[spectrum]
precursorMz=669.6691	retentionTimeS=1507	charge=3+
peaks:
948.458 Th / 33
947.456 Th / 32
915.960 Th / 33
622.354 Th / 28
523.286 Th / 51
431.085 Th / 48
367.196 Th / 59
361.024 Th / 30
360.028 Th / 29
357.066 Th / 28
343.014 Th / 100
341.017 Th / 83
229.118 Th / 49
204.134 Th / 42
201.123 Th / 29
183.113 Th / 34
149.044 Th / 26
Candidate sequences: {"LDEAM[Oxidation]HPLTLM[Oxidation]TVGVYGK": "90%"}
Formula: C88H143N21O28S2; Mass error: +0.1 ppm; Matched intensity: 39%; Backbone bonds with an ion: 6 of 17; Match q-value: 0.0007; Precursor neutral mass: 2005.985 Da; Stretches of unproven order: E3-T12, G14-V15, G17-K18
Peak assignments:
ion	m/z
y2	204.134
y3	367.196
y5	523.286
y6	622.354
y17^2	947.456
b2	229.118
a2	201.123

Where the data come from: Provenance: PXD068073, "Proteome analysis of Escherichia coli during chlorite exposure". The analysed material came from Escherichia coli. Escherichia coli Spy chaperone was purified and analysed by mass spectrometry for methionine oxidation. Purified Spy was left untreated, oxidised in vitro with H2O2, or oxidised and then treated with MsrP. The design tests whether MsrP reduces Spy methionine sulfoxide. Digestion of the proteins employed trypsin. The instrument in this experiment was Orbitrap Astral.